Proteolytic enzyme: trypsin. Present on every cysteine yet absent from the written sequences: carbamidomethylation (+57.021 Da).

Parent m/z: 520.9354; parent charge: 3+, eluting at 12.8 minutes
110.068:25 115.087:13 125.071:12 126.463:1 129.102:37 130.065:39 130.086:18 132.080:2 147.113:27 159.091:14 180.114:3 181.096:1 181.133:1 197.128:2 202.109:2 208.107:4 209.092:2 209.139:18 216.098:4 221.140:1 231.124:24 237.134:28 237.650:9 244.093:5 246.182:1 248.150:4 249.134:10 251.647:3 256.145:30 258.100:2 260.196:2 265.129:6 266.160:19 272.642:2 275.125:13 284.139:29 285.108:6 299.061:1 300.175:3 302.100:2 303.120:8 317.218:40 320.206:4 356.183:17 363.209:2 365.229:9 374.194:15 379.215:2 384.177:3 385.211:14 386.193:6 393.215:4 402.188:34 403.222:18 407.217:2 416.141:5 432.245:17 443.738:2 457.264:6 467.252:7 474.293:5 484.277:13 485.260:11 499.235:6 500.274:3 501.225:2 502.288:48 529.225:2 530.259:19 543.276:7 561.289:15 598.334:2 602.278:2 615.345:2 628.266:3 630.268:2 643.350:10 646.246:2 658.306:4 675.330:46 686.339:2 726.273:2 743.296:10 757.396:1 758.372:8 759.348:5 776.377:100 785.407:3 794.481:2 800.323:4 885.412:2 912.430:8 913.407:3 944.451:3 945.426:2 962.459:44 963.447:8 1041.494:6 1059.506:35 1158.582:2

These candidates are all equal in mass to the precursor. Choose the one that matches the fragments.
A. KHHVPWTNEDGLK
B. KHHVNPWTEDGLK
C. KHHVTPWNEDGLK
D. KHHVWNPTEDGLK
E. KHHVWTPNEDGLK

Best fit: A

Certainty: 0.99
Interpreted peaks: 125.071 = b2-17^2; 129.102 = y1-18; 130.086 = y1-17; 147.113 = y1; 159.091 = imm W; 197.128 = int(VP); 209.139 = int(HV-28); 216.098 = int(TN); 237.134 = int(HV); 244.093 = int(NE); 248.150 = b2-18; 249.134 = b2-17; 251.647 = b4^2; 256.145 = int(PW-28); 260.196 = y2; 266.160 = b2; 275.125 = int(HH); 284.139 = int(PW); 300.175 = b5^2; 302.100 = int(EDG); 317.218 = y3; 374.194 = int(HHV); 385.211 = b3-18; 386.193 = b3-17; 393.215 = b6^2; 403.222 = b3; 416.141 = int(NEDG); 432.245 = y4; 443.738 = b7^2; 474.293 = a4; 484.277 = b4-18; 485.260 = b4-17; 502.288 = b4; 530.259 = y9^2; 543.276 = y5-18; 561.289 = y5; 658.306 = y6-17; 675.330 = y6; 743.296 = int(PWTNED); 758.372 = y7-18; 759.348 = y7-17; 776.377 = y7; 944.451 = y8-18; 945.426 = y8-17; 962.459 = y8; 1041.494 = y9-18; 1059.506 = y9; 1158.582 = y10